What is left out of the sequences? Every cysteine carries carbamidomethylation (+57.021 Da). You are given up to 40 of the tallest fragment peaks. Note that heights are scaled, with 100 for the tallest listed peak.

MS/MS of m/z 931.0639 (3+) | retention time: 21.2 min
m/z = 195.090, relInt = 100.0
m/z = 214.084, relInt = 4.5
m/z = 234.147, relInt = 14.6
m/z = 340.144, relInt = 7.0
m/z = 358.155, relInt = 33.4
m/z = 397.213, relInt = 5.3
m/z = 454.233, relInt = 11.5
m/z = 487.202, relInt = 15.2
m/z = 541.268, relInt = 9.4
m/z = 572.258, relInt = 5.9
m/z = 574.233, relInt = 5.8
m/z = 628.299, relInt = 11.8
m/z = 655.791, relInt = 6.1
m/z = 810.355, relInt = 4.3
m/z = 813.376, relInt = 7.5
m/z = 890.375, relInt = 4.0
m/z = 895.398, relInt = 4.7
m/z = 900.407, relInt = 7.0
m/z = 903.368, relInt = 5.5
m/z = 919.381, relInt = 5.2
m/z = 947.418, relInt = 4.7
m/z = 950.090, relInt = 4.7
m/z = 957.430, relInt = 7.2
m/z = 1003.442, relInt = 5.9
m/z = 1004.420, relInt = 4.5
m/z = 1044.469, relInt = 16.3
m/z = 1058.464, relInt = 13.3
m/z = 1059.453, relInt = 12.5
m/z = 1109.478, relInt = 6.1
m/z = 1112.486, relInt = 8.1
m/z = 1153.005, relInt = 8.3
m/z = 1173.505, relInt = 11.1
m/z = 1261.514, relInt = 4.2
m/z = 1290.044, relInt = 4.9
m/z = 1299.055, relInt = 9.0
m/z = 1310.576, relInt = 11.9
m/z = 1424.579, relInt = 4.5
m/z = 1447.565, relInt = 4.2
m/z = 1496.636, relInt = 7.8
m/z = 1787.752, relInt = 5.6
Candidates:
1) GHYESGSGQTSGFGQ[Deamidated]HESGSGQSSGYSK, probability 95%
Error: +11.1 ppm | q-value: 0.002 | From protein: Hornerin (HRNR, Q86YZ3) | Position in protein: 336-363 | Species: Homo sapiens | Precursor neutral mass: 2790.170 Da | Stretches of unproven order: G1-H2, G6-Q9, S11-F13, G14-Q15, G21-Q22, S27-K28
Peak assignments: 195.090 is b2; 358.155 is b3; 1044.469 is y11; 487.202 is b4; 234.147 is y2; 1310.576 is y13; 628.299 is y6; 454.233 is y4; 1173.505 is y12; 541.268 is y5; 1299.055 is y26²⁺; 1153.005 is y24²⁺; 1496.636 is y15; 813.376 is y8; 957.430 is y10; 900.407 is y9; 340.144 is b3-H2O; 655.791 is y13²⁺; 1109.478 is y23²⁺; 574.233 is b5; 1787.752 is y18; 903.368 is b9; 397.213 is y3; 1290.044 is y26-H2O²⁺; 1004.420 is b10

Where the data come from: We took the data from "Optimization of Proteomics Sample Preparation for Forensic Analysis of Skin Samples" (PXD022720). Organism(s): Homo sapiens. Protein cleavage by trypsin. MS instrument: Q Exactive.